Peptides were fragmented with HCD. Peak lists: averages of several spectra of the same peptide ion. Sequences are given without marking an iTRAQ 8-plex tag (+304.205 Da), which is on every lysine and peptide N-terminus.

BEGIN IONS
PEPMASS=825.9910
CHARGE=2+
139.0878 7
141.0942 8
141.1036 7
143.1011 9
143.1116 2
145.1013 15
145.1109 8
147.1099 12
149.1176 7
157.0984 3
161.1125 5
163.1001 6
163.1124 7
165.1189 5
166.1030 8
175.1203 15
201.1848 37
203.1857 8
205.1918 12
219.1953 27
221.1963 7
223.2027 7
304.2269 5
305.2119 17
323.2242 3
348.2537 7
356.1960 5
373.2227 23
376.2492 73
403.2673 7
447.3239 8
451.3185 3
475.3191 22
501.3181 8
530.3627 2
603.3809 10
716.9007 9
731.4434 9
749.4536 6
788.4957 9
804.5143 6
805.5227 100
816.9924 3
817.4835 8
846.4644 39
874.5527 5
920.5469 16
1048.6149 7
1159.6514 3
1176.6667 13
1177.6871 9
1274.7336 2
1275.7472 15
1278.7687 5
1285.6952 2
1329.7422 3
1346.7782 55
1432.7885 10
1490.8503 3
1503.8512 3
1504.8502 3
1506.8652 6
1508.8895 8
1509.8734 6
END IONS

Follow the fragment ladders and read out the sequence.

Given a precursor m/z of 825.9910 and a charge of 2+, the neutral mass equals 1649.967 Da.

y series from the C-terminal end, starting value H2O + H+ (19.018):
y1 175.1203: +156.1025 = R
y3 373.2227: +198.1024 = a gap that fits P + T (order open)
y4 805.5227: +432.3000 = K(+304.21)
y5 920.5469: +115.0242 = maybe D
y6 1048.6149: +128.0680 = Q
y7 1176.6667: +128.0518 = Q
y8 1275.7472: +99.0805 = V
Mass difference, last y ion to MH+: 375.23 = A with the terminal +304.21

b ions read from the N-terminal end; the starting point is a proton (1.007):
b1 376.2492: +375.2419 = A with the terminal +304.21
b2 475.3191: +99.0699 = V
b3 603.3809: +128.0618 = Q
b4 731.4434: +128.0625 = Q
b5 846.4644: +115.0210 = maybe D
b6 1278.7687: +432.3043 = K(+304.21)
Step from the last b ion to MH+ less water: 354.20 = residues left unassigned

These singly charged ions give only part of the sequence: AVQQ<115.0210>K<198.1024>R.

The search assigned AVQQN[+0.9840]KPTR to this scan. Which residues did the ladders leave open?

N[+0.9840] accounts for the 115.0210 gap (calc. 115.027).
PT accounts for the 198.1024 gap (calc. 198.100).
Peptide mass: 1649.967 Da (calculated).

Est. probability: 99%
Ion assignments: [(175.1203, "y1"), (305.2119, "intact tag"), (348.2537, "a1"), (356.1960, "y3-NH3"), (373.2227, "y3"), (376.2492, "b1"), (403.2673, "y4++"), (447.3239, "a2"), (475.3191, "b2"), (530.3627, "internal-KP"), (603.3809, "b3"), (731.4434, "b4"), (788.4957, "y4-NH3"), (805.5227, "y4"), (816.9924, "prec-H2O++"), (817.4835, "prec-NH3++"), (846.4644, "b5"), (920.5469, "y5"), (1048.6149, "y6"), (1159.6514, "y7-NH3"), (1176.6667, "y7"), (1177.6871, "y7 13C"), (1275.7472, "y8"), (1278.7687, "b6")]